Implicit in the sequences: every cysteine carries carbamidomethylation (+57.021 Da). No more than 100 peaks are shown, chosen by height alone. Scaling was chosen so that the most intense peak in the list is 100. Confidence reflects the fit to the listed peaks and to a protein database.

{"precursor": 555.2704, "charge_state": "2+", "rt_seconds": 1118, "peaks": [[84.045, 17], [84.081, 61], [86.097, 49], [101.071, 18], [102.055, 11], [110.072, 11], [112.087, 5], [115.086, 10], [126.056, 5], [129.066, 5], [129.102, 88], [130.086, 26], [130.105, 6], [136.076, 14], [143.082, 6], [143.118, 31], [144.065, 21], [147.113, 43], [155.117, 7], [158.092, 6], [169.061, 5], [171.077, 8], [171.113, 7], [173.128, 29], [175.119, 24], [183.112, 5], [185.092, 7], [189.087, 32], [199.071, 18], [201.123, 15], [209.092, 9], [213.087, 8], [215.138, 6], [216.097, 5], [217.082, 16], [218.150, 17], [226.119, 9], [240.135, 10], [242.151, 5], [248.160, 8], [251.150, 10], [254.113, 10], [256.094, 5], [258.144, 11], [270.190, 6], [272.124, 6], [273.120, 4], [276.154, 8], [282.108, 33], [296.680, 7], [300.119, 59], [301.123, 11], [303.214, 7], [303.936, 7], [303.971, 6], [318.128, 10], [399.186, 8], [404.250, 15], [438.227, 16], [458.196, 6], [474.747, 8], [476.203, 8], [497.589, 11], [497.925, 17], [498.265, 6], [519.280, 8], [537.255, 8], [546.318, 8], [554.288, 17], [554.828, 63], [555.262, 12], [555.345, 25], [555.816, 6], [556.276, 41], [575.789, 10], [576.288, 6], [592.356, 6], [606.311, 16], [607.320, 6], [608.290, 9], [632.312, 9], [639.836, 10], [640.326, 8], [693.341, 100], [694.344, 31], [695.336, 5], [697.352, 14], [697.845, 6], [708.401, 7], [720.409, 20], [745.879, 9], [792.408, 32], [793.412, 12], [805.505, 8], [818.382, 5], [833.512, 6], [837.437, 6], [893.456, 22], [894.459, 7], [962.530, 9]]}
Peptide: DTTVSSDSVAK, 99%
Modified residues: none | Share of listed intensity explained: 45% | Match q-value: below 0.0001 | Organism: Mus musculus
Peak annotations:
693.341: y7
129.102: y1-18
84.081: Imm-K-17
300.119: b3-18
147.113: y1
792.408: y8
189.087: a2
694.344: y7 M+1
130.086: y1-17
893.456: y9
199.071: b2-18
218.150: y2
438.227: y9-18(2+)
606.311: y6
217.082: b2
404.250: y4
201.123: y2-17
793.412: y8 M+1
301.123: b3-18 M+1
258.144: int SVA
240.135: int SVA-18
318.128: b3
519.280: y5
399.186: b4-18
894.459: y9 M+1
607.320: y6 M+1
130.105: y1-18 M+1

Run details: The sample was prepared from Mus musculus. Cleavage enzyme: trypsin. Which instrument and fragmentation? Q Exactive HF and HCD.